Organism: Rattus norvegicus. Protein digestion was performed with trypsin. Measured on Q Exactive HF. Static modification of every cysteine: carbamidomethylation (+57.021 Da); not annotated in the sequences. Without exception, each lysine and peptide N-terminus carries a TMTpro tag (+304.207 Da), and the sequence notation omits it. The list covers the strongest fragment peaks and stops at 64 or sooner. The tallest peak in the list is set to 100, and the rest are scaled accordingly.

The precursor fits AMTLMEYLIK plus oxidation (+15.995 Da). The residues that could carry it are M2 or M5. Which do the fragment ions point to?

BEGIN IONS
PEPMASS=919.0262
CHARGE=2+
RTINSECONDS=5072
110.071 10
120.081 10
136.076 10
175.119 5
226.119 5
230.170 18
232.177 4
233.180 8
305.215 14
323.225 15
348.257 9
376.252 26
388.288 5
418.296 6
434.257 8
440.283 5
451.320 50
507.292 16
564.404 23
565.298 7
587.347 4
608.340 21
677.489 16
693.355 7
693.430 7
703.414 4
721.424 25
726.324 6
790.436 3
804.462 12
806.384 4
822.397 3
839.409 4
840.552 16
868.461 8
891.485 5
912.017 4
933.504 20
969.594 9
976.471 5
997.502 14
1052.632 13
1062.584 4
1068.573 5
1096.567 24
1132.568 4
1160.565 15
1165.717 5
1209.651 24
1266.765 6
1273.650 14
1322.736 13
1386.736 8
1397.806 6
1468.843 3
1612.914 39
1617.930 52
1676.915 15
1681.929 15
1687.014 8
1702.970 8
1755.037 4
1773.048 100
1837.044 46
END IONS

The modification is located at M5, i.e. AMTLM(+15.99)EYLIK. What is seen for b(2) at 507.292, b(3) at 608.340 and b(4) at 721.424 fits M5 and does not fit M2.

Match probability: 0.99
Peak labels: Y immonium at 136.076, intact tag at 305.215, a(1) at 348.257, b(1) at 376.252, y(1) at 451.320, b(2) at 507.292, y(2) at 564.404, b(3) at 608.340, y(3) at 677.489, a(4) at 693.430, b(4)-H2O at 703.414, b(4) at 721.424, b(5)-CH4SO at 804.462, y(4) at 840.552, b(5) at 868.461, b(6)-CH4SO at 933.504, y(5) at 969.594, b(6) at 997.502, y(6)-CH4SO at 1052.632, b(7)-CH4SO at 1096.567, a(7) at 1132.568, b(7) at 1160.565, y(7)-CH4SO at 1165.717, b(8)-CH4SO at 1209.651, y(8)-CH4SO at 1266.765, b(8) at 1273.650, b(9)-CH4SO at 1322.736, b(9) at 1386.736, y(9)-CH4SO at 1397.806, prec at 1837.044